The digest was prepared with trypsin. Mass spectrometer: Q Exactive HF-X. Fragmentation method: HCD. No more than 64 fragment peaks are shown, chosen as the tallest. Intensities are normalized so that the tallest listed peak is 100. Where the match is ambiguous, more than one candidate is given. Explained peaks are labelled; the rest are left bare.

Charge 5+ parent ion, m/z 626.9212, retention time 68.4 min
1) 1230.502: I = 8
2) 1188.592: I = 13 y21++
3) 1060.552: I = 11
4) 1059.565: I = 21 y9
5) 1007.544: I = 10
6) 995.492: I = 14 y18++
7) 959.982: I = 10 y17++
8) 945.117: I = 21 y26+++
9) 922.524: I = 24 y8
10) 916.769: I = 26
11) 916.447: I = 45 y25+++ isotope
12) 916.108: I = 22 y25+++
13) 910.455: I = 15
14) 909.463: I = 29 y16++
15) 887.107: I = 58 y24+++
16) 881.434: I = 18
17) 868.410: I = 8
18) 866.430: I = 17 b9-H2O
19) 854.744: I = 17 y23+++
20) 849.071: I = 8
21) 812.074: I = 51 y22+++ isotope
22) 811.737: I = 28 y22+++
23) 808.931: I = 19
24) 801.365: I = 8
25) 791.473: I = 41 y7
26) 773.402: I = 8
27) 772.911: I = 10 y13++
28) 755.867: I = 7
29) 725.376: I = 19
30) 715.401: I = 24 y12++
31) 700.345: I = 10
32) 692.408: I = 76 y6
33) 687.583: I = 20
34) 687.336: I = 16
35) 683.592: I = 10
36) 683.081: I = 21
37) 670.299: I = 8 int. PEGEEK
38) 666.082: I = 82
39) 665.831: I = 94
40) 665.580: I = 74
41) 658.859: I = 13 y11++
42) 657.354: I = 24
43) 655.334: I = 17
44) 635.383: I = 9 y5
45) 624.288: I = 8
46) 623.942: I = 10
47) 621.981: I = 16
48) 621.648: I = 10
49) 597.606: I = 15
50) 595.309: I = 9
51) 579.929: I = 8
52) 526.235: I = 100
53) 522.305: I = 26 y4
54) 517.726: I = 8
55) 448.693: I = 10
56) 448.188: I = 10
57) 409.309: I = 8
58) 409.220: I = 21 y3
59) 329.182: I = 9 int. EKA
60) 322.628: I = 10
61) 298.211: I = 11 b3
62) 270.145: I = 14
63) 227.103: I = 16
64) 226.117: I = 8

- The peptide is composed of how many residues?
  29 residues.

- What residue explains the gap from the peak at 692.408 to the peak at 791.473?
  They sit 99.065 apart, and that matches valine (V) (residue mass 99.068).

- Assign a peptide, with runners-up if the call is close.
  ALLSSPEGEEKATSDADLKEHMVGIIFSR
How sure: firm